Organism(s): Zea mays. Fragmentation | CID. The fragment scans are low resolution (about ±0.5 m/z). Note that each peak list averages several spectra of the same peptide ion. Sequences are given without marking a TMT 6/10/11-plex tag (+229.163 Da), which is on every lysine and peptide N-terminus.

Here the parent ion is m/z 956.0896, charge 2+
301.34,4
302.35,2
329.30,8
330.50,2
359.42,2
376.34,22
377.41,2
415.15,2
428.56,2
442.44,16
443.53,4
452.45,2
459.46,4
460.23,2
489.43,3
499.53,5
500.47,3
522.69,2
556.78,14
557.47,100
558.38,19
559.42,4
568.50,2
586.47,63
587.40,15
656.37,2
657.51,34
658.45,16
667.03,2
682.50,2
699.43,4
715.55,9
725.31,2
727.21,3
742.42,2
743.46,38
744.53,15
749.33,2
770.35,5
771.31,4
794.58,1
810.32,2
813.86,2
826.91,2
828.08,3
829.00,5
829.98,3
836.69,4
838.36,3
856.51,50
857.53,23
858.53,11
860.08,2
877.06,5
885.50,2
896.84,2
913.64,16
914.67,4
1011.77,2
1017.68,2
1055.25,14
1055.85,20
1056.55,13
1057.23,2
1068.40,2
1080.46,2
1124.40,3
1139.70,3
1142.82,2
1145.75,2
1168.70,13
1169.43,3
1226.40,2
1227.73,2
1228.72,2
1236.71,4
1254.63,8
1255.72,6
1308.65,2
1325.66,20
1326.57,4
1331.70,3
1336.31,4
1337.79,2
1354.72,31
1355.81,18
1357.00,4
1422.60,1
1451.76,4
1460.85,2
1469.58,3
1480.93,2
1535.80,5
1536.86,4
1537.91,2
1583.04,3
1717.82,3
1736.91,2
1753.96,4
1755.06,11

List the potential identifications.
VLDWLTPSIAPLK (almost certain, 99%)

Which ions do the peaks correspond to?
m/z 301.34: a1
m/z 329.30: b1
m/z 376.34: y1
m/z 377.41: y1 M+1
m/z 442.44: b2
m/z 443.53: b2 M+1
m/z 489.43: y2
m/z 557.47: b3
m/z 558.38: b3 M+1
m/z 586.47: y3
m/z 587.40: y3 M+1
m/z 657.51: y4
m/z 658.45: y4 M+1
m/z 715.55: a4
m/z 743.46: b4
m/z 744.53: b4 M+1
m/z 856.51: b5
m/z 1055.85: y8
m/z 1168.70: y9
m/z 1236.71: b9-H2O
m/z 1254.63: b9
m/z 1255.72: b9 M+1
m/z 1325.66: b10
m/z 1326.57: b10 M+1
m/z 1354.72: y10
m/z 1355.81: y10 M+1
m/z 1451.76: y11-H2O
m/z 1535.80: b12
m/z 1536.86: b12 M+1
m/z 1583.04: y12

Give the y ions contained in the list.
y1, y2, y3, y4, y8, y9, y10 and y12.